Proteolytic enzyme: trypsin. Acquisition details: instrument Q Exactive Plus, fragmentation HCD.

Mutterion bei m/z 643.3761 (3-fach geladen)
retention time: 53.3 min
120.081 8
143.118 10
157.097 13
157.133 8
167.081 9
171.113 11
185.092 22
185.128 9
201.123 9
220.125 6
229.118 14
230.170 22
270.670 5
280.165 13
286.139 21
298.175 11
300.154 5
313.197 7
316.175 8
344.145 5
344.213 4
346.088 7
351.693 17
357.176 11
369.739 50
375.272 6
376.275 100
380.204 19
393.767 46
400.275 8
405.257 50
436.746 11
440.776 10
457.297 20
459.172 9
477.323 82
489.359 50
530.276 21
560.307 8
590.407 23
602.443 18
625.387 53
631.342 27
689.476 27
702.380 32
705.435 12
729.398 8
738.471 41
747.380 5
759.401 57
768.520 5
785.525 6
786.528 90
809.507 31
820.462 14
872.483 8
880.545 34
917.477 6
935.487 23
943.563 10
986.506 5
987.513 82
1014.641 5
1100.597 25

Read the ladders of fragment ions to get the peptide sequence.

Precursor (3+) at m/z 643.3761: neutral mass 1927.106 Da.

y ions: C-terminus first, starting mass water plus a proton (19.018):
y1 376.275: +357.257 = K(+229.16)
y2 477.323: +101.048 = T
y3 590.407: +113.084 = L/I
y4 705.435: +115.028 = D
y5 820.462: +115.027 = D
y6 935.487: +115.025 = D
Beyond the last y ion, up to the whole peptide (MH+): 992.63 = a stretch of undetermined residues

b-ion series, N-terminus onward, starting at 1.007 (a proton):
b1 344.213: +343.206 = N with the terminal +229.16
b2 457.297: +113.084 = L/I
b4 625.387: +168.090 = perhaps A + P (order unknown)
b5 738.471: +113.084 = L/I
b6 809.507: +71.036 = A
b7 880.545: +71.038 = A

The complement of y 935.487 lies 113.09 from b 880.545: L/I

These steps get as far as (tmt)-NL(168.090 Da)LAALDDDLTK(tmt), leaving the gaps open. L is written for L/I.

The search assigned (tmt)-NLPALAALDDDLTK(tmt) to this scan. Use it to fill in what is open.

PA accounts for the 168.090 gap (calc. 168.090).
The peptide's calculated mass is 1927.103 Da.

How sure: confident
Peaks accounted for: 230.170 (tag ion), 300.154 (internal ALD), 344.145 (internal LDD), 344.213 (b1), 346.088 (internal DDD), 376.275 (y1), 457.297 (b2), 459.172 (internal LDDD), 477.323 (y2), 560.307 (y8++), 590.407 (y3), 625.387 (b4), 705.435 (y4), 738.471 (b5), 809.507 (b6), 820.462 (y5), 880.545 (b7), 917.477 (y6-H2O), 935.487 (y6)